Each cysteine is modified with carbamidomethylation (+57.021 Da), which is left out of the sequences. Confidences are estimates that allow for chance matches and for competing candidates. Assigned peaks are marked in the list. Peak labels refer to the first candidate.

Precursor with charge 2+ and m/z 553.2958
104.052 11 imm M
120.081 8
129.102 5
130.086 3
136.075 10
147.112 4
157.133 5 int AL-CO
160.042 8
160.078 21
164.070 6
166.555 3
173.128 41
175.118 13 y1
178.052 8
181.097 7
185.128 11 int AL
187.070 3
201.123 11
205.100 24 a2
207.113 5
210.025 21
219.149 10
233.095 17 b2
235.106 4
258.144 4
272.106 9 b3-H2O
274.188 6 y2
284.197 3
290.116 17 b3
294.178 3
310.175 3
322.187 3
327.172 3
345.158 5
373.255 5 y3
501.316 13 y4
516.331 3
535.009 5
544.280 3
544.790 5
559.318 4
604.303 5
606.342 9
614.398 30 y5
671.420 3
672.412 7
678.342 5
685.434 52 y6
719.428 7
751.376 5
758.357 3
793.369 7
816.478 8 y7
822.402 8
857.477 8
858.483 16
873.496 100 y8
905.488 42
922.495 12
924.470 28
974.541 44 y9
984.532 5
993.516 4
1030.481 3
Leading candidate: MTGMALQVVR
Confidence: 0.99
Modifications: none | Calculated mass: 1104.5784 Da | Precursor mass error: -1.2 ppm | Share of listed intensity explained: 48% | Bond coverage: 9 of 9 | From protein: Mitochondrial dicarboxylate carrier (Slc25a10, Q9QZD8) | Protein positions: 43-52

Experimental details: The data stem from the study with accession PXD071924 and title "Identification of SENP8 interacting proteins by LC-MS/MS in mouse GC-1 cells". This one is from Mus musculus. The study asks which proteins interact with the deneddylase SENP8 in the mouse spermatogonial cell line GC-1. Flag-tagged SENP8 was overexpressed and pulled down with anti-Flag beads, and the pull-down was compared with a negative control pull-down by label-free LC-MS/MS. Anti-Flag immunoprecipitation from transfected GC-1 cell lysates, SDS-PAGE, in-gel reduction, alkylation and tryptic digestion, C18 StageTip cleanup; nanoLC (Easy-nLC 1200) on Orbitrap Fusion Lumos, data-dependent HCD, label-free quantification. Conditions of this sample: strain: GC-1 spermatogonial cell line; material: cell lysate; genotype: Flag-SENP8 overexpression; extract: anti-Flag immunoprecipitation, in-gel digest. The digest was prepared with trypsin. The mass spectrometer used for acquisition was Orbitrap Fusion Lumos. Peaks come from MaxQuant's processed lists, in which most multiply charged fragments are given as 1+.